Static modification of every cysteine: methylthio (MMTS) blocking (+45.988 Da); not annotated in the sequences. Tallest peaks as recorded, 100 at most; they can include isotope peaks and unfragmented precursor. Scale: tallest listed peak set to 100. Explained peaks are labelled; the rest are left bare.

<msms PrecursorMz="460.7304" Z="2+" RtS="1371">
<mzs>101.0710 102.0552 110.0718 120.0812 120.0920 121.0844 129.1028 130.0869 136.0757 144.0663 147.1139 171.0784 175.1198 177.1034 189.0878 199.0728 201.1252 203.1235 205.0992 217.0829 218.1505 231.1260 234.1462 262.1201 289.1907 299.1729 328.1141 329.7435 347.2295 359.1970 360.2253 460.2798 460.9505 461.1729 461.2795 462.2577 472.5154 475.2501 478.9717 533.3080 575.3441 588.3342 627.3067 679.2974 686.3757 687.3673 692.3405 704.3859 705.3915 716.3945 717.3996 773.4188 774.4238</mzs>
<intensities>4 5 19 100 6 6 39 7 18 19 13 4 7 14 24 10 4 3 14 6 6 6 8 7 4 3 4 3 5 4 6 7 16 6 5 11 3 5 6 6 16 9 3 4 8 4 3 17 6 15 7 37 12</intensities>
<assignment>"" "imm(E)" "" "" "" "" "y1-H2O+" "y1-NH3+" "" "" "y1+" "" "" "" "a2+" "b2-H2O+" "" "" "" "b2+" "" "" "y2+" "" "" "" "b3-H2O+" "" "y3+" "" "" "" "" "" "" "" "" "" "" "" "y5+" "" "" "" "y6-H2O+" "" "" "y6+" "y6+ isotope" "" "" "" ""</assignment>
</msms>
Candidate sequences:
1. DTEIDLSK | secure, 99%
Theoretical neutral mass: 919.4498 Da; Error: -3.9 ppm; Protein match: Very-long-chain enoyl-CoA reductase (TSC13, Q99190); Organism: Saccharomyces cerevisiae; Stretches of unproven order: D1-T2, I4-D5

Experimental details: The sample is from Saccharomyces cerevisiae. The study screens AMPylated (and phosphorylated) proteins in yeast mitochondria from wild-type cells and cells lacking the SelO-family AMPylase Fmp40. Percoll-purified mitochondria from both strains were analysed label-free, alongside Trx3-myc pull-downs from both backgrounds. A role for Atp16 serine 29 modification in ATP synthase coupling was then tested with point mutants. Experimental condition: material: mitochondria; method: Orbitrap Exploris 480, DDA positive mode. Peptides were generated by digestion with trypsin.